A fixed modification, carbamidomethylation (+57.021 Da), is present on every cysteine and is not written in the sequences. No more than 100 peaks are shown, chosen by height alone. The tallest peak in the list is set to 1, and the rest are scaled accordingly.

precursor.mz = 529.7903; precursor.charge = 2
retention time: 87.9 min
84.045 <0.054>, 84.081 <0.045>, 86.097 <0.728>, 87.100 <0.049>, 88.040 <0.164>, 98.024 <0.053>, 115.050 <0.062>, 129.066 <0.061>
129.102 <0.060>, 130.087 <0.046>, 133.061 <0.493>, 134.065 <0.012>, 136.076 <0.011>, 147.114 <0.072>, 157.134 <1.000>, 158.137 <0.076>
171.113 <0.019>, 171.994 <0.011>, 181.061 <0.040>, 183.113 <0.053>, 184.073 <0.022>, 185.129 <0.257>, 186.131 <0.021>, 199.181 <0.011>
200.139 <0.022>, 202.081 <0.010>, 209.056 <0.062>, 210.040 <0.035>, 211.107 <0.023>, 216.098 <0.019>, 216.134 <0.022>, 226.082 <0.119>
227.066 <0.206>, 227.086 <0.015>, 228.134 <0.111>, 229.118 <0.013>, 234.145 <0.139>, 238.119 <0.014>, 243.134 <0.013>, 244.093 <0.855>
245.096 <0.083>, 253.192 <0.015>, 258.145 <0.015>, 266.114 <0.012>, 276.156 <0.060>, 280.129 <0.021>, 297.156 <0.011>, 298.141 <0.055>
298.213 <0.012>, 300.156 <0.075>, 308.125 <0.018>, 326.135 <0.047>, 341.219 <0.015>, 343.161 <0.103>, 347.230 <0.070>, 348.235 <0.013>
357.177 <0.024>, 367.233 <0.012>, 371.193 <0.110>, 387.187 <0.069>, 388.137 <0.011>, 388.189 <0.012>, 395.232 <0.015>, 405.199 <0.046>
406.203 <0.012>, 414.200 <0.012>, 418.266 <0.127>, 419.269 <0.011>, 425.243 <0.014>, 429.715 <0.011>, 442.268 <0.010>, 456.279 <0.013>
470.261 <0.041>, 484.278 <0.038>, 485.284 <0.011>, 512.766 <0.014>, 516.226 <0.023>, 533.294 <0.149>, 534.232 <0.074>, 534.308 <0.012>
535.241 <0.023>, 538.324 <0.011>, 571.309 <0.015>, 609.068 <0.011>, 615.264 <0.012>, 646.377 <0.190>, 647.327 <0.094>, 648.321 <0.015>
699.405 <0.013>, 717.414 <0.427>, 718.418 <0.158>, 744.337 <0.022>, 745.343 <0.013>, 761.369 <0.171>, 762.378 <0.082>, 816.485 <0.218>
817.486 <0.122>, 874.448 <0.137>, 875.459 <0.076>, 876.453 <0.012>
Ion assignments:
84.045: E-H2O immonium
84.081: K-NH3 immonium
86.097: L/I immonium
87.100: L/I immonium 13C
129.102: y1-H2O
130.087: y1-NH3
147.114: y1
157.134: a2
158.137: a2 13C
185.129: b2
186.131: b2 13C
258.145: y2-H2O
276.156: y2
298.213: b3
341.219: ILN internal
357.177: NLE internal
387.187: y3-H2O
388.137: EEE internal
388.189: y3-H2O 13C
395.232: b4-NH3
405.199: y3
406.203: y3 13C
470.261: LNLE internal
516.226: y4-H2O
647.327: y5
744.337: y6-NH3
745.343: y6-NH3 13C
761.369: y6
762.378: y6 13C
874.448: y7
875.459: y7 13C
Best candidate: AILNLEEEK
How sure: 0.99
Also possible: none
PTMs: none
Chemical formula: C46H79N11O17
Theoretical neutral mass: 1057.5655 Da
Mass error: +0.5 ppm
Intensity explained: 40%
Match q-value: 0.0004
Precursor neutral mass: 1057.566 Da
Residues whose order the peaks leave open: A1-I2, L5-E6
Probable second peptide in the scan: DQVALDALSK (2+, m/z 530.29): y2 234.145, b2 244.093, b3 343.161, y3 347.230, b4 414.200, y4 418.266, y5 533.294, y6 646.377, y7 717.414, y8 816.485

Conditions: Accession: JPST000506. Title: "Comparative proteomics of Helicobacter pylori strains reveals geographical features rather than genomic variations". Sample details: organism: Helicobacter pylori. The protease here was trypsin.